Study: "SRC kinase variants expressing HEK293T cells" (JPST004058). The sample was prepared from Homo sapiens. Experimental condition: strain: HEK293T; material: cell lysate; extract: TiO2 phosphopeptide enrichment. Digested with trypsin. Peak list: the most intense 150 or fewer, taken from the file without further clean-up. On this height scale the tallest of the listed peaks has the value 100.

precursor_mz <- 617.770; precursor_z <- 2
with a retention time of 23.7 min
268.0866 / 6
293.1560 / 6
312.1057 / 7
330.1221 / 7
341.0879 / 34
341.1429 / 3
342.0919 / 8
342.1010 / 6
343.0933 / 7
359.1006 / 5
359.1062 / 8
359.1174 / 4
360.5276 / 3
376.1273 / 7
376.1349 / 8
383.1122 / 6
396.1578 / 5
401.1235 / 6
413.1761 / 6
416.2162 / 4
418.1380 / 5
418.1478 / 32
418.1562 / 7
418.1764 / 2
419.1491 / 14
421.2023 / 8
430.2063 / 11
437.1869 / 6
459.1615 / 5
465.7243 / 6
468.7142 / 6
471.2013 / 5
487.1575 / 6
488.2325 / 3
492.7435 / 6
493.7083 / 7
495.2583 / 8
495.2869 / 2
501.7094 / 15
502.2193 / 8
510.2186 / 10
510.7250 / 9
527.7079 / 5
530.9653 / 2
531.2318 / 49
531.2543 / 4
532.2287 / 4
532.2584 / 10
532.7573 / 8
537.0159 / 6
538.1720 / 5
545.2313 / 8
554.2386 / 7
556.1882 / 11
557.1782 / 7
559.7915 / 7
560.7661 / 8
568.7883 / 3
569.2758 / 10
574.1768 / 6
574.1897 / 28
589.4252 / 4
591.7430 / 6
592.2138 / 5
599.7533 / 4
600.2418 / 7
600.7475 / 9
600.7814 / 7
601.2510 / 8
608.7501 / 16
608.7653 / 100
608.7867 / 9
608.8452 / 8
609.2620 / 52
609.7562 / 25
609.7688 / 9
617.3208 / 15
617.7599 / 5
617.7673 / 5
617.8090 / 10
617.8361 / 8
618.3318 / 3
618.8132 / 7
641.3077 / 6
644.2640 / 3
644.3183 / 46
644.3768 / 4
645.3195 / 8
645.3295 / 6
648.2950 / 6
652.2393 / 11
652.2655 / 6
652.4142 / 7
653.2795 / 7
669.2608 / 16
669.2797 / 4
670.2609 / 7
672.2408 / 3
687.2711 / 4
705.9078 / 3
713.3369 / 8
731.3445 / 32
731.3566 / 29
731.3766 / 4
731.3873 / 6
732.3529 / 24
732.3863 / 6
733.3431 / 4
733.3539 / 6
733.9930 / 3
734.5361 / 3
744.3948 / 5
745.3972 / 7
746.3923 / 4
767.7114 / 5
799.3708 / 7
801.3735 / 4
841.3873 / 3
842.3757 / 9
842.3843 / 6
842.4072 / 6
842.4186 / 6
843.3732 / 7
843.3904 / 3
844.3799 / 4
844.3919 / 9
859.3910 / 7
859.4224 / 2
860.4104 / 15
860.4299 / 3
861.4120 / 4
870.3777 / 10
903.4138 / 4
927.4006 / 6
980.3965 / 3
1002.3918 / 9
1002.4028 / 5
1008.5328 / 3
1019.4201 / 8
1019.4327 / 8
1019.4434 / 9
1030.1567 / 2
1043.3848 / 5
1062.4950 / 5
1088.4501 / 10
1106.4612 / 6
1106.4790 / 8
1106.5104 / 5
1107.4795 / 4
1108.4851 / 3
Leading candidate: QSC(+57.02)QSLIY(+79.97)R, probability 0.99
Modifications: carbamidomethylation on C3 and phosphorylation on Y8
Chemical formula: C48H80N15O19PS
Calculated mass: 1233.5213 Da
Intensity explained: 39%
Cleavages seen: 7 of 8
Taxon: Homo sapiens
Measured neutral mass: 1233.525 Da
Cleavage: one end was not made by the enzyme
Stretches of unproven order: Y8-R9
Annotation:
| m/z | ion |
|---|---|
| 418.1478 | y2+ |
| 531.2318 | y3+ |
| 644.3183 | y4+ |
| 731.3445 | y5+ |
| 859.3910 | y6+ |
| 430.2063 | y6++ |
| 1019.4327 | y7+ |
| 510.2186 | y7++ |
| 1106.4612 | y8+ |
| 376.1273 | b3+ |
| 401.1235 | y2-NH3+ |
| 713.3369 | y5-H2O+ |
| 841.3873 | y6-H2O+ |
| 842.3843 | y6-NH3+ |
| 421.2023 | y6-H2O++ |
| 1002.4028 | y7-NH3+ |
| 501.7094 | y7-NH3++ |
| 1088.4501 | y8-H2O+ |
| 545.2313 | y8-NH3++ |
| 359.1006 | b3-NH3+ |
| 487.1575 | b4-NH3+ |
| 574.1897 | b5-NH3+ |
| 687.2711 | b6-NH3+ |
| 799.3708 | b7-H2O+ |
| 1043.3848 | b8-NH3+ |
| 608.7653 | p-H2O++ |
| 617.7673 | p++ |
| 419.1491 | y2+ M+1 |
| 510.7250 | y7++ M+1 |
| 609.2620 | p-H2O++ M+1 |
| 609.7688 | p-H2O++ M+2 |
| 645.3195 | y4+ M+1 |